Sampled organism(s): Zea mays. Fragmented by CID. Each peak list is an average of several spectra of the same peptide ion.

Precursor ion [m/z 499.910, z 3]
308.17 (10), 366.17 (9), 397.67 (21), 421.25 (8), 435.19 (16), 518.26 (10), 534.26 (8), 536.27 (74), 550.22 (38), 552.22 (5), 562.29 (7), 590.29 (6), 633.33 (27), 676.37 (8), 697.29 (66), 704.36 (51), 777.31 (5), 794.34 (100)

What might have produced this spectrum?
- AVHLDPAPFDMER (99%)

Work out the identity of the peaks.
* 308.17 = b3
* 366.17 = int(HLD)
* 397.67 = y6++
* 421.25 = b4
* 435.19 = y3
* 518.26 = b5-H2O
* 536.27 = b5
* 550.22 = y4
* 633.33 = b6
* 676.37 = a7
* 697.29 = y5
* 704.36 = b7
* 777.31 = y6-NH3
* 794.34 = y6